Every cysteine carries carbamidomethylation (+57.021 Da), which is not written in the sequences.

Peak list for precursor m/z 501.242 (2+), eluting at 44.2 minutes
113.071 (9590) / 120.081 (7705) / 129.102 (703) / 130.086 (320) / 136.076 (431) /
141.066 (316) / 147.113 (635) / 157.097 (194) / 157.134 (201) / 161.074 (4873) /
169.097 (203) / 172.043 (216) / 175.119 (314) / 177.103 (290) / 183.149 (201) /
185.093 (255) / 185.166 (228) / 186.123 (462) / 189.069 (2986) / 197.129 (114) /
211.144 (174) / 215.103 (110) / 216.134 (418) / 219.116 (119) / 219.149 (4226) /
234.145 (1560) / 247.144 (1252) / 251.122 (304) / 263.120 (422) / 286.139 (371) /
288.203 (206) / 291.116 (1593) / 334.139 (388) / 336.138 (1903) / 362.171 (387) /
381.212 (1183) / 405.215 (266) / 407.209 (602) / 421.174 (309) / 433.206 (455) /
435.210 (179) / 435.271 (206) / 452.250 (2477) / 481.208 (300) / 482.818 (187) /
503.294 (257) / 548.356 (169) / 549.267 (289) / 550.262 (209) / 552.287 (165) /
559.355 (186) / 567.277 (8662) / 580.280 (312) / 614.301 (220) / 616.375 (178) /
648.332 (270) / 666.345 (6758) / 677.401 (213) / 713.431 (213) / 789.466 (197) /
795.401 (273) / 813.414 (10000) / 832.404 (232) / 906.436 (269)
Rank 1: GMFVDAFSK
How sure: 99%
Modifications: none; Share of listed intensity explained: 75%; Residues the ladder does not order: G1-M2
Marked peaks:
113.071 (9590) [unassigned] / 120.081 (7705) [immonium F] / 129.102 (703) [y(1)-H2O] / 130.086 (320) [y(1)-NH3] / 136.076 (431) [unassigned] /
141.066 (316) [unassigned] / 147.113 (635) [y(1)] / 157.097 (194) [unassigned] / 157.134 (201) [unassigned] / 161.074 (4873) [a(2)] /
169.097 (203) [unassigned] / 172.043 (216) [unassigned] / 175.119 (314) [unassigned] / 177.103 (290) [unassigned] / 183.149 (201) [unassigned] /
185.093 (255) [unassigned] / 185.166 (228) [unassigned] / 186.123 (462) [unassigned] / 189.069 (2986) [b(2)] / 197.129 (114) [unassigned] /
211.144 (174) [unassigned] / 215.103 (110) [int VD] / 216.134 (418) [y(2)-H2O] / 219.116 (119) [unassigned] / 219.149 (4226) [int FV-CO] /
234.145 (1560) [y(2)] / 247.144 (1252) [int FV] / 251.122 (304) [unassigned] / 263.120 (422) [unassigned] / 286.139 (371) [int VDA] /
288.203 (206) [unassigned] / 291.116 (1593) [unassigned] / 334.139 (388) [int DAF] / 336.138 (1903) [b(3)] / 362.171 (387) [int FVD] /
381.212 (1183) [y(3)] / 405.215 (266) [unassigned] / 407.209 (602) [y(7)++] / 421.174 (309) [int DAFS] / 433.206 (455) [int FVDA] /
435.210 (179) [b(4)] / 435.271 (206) [unassigned] / 452.250 (2477) [y(4)] / 481.208 (300) [unassigned] / 482.818 (187) [unassigned] /
503.294 (257) [unassigned] / 548.356 (169) [unassigned] / 549.267 (289) [y(5)-H2O] / 550.262 (209) [unassigned] / 552.287 (165) [unassigned] /
559.355 (186) [unassigned] / 567.277 (8662) [y(5)] / 580.280 (312) [unassigned] / 614.301 (220) [unassigned] / 616.375 (178) [unassigned] /
648.332 (270) [y(6)-H2O] / 666.345 (6758) [y(6)] / 677.401 (213) [unassigned] / 713.431 (213) [unassigned] / 789.466 (197) [unassigned] /
795.401 (273) [y(7)-H2O] / 813.414 (10000) [y(7)] / 832.404 (232) [unassigned] / 906.436 (269) [unassigned]

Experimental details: Origin (species): Homo sapiens. For these spectra the fragmentation method was HCD.